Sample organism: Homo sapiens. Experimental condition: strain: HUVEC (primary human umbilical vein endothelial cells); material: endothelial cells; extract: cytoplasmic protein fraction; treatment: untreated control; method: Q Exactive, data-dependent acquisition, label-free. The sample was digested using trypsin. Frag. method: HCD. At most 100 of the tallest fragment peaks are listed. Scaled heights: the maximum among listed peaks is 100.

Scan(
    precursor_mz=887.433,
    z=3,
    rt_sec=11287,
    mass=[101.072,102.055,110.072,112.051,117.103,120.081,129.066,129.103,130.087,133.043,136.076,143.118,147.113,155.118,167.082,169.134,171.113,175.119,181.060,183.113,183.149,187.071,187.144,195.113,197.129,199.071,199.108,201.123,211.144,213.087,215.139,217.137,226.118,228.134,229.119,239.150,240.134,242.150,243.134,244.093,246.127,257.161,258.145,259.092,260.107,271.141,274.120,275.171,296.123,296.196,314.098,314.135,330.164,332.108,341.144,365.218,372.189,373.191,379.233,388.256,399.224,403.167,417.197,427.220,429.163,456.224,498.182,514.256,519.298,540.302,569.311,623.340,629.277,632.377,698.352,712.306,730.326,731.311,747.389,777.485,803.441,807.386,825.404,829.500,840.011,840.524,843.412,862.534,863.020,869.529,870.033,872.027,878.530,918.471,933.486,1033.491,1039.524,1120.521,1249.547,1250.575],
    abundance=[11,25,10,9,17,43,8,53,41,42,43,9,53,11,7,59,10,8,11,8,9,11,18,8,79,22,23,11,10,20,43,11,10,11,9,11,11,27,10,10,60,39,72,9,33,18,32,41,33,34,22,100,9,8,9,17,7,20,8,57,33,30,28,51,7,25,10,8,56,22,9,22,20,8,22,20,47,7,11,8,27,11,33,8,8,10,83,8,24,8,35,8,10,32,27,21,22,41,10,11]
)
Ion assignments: 101.072 = Q immonium; 102.055 = E immonium; 129.103 = y1-H2O; 130.087 = y1-NH3; 133.043 = C(cam) immonium; 147.113 = y1; 187.144 = a2; 197.129 = b2-H2O; 215.139 = b2; 257.161 = y2-H2O; 258.145 = y2-NH3; 275.171 = y2; 296.123 = internal-DPT-H2O; 296.196 = internal-PVV; 314.098 = internal-ESD-H2O; 314.135 = internal-DPT; 330.164 = internal-TDI; 332.108 = internal-ESD; 373.191 = internal-VC[+57.0215]L; 388.256 = y3; 403.167 = internal-C[+57.0215]LE; 417.197 = b4; 427.220 = internal-PTDI; 429.163 = internal-DPTD; 456.224 = internal-PVVC[+57.0215]; 514.256 = b5; 519.298 = y4; 569.311 = internal-PVVC[+57.0215]L; 623.340 = internal-PTDIPV; 632.377 = y5; 698.352 = internal-PVVC[+57.0215]LE; 712.306 = b7-H2O; 730.326 = b7; 803.441 = y7; 825.404 = b8-H2O; 843.412 = b8; 918.471 = y8; 1033.491 = y9; 1039.524 = b10; 1120.521 = y10
ID: LTSDPTDIPVVC[+57.0215]LESDN[+0.9840]GNIMIQK (confident)
Modified residues: carbamidomethylation on C12 and deamidation on N17
Chemical formula: C112H186N28O42S2
Protein match: Ragulator complex protein LAMTOR5 (LAMTOR5, O43504)
Residues: 55-78
Species: Homo sapiens
Order taken from the database: L1-T2, S3-D4, T6-D7, P9-V10, V11-E14, G18-N19